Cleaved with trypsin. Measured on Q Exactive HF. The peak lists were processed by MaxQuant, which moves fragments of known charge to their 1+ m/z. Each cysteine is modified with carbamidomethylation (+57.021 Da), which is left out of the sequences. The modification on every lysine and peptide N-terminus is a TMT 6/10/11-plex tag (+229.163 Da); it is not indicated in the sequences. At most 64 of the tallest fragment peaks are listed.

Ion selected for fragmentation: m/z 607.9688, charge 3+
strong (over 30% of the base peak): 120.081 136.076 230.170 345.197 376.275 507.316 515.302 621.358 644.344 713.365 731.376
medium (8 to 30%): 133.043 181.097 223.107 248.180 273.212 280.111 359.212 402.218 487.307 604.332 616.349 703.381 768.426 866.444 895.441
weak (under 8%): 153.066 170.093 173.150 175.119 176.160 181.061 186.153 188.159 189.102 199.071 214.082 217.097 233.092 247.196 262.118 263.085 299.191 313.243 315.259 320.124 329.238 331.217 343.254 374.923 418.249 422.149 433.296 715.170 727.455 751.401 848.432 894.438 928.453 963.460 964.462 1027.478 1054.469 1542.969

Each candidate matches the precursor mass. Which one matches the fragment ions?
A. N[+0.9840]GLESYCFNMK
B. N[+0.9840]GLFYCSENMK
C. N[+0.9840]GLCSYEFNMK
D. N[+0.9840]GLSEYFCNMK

Choose A, N[+0.9840]GLESYCFNMK. Ion types: b and y; matched: 12 for A, 6 for B, 8 for C and 9 for D.

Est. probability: 0.99
Matched peaks:
376.28 → y1
507.32 → y2
621.36 → y3
768.43 → y4
928.45 → y5
345.20 → b1
402.22 → b2
515.30 → b3
644.34 → b4
731.38 → b5
894.44 → b6
1054.47 → b7
604.33 → y3-NH3
751.40 → y4-NH3
713.37 → b5-H2O
487.31 → a3
616.35 → a4
703.38 → a5
866.44 → a6
262.12 → int FN
422.15 → int CFN
120.08 → immonium F
133.04 → immonium C(cam)
136.08 → immonium Y
230.17 → tag ion